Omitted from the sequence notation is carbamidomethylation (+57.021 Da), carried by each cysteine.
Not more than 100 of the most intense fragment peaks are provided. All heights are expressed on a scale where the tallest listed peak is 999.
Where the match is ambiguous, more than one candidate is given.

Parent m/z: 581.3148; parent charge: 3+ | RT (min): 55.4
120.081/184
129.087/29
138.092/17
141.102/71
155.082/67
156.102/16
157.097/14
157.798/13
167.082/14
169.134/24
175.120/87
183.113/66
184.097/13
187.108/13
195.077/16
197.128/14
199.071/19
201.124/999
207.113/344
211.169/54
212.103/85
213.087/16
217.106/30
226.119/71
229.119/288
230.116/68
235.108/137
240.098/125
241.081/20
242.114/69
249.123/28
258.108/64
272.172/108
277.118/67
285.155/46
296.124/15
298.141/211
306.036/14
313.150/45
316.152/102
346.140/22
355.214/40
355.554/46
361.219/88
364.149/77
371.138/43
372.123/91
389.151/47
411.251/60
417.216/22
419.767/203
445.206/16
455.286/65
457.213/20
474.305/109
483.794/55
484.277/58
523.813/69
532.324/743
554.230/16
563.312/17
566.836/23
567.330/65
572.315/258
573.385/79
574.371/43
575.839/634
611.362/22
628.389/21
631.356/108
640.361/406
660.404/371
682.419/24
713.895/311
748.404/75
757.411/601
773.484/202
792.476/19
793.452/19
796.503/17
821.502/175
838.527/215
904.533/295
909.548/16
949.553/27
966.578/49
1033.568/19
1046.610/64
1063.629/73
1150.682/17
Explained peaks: 175.120 is y1 +R, 272.172 is y2 +P, 628.389 is y5 +SLR, 838.527 is y7 +PL, 419.767 is y7++, 455.286 is y8++ +A, 966.578 is y9 +G, 483.794 is y9++, 532.324 is y10++ +P, 575.839 is y11++ +S, 640.361 is y12++ +E, 713.895 is y13++ +F, 757.411 is y14++ +S, 229.119 is b2 +DL, 316.152 is b3 +S, 411.251 is y3-NH3, 611.362 is y5-NH3, 821.502 is y7-NH3, 949.553 is y9-NH3, 1046.610 is y10-NH3, 523.813 is y10-NH3++, 566.836 is y11-H2O++, 567.330 is y11-NH3++, 631.356 is y12-H2O++, 748.404 is y14-H2O++, 298.141 is b3-H2O, 445.206 is b4-H2O, 201.124 is a2, 155.082 is internal-PG, 207.113 is internal-SF-CO, 226.119 is internal-PGA, 235.108 is internal-SF, 242.114 is internal-SPG, 249.123 is internal-FE-CO, 277.118 is internal-FE, 313.150 is internal-SPGA, 346.140 is internal-SFE-H2O, 364.149 is internal-SFE, 120.081 is imm. F
Peptide: DLSFESPGAPLSLRPR, confident
Modifications: none; Formula: C77H124N22O24; Theoretical neutral mass: 1740.9159 Da; Error: +3.8 ppm; Matched intensity: 70%; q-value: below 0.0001; From protein: Protein-export protein SecB (secB, P0C125); Location: 30-45; Protein's organism: Brucella abortus
Likely co-fragmented peptide: QEMLSVLSVR, charge 2, m/z 581.32; its peaks: 258.108 is b2, 361.219 is y3, 389.151 is b3, 474.305 is y4, 660.404 is y6, 773.484 is y7, 904.533 is y8, 1033.568 is y9

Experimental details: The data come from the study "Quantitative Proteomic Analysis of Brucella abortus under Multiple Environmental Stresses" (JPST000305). The sample originates from Brucella abortus. Proteins were digested with trypsin. Instrument for these spectra: Q Exactive.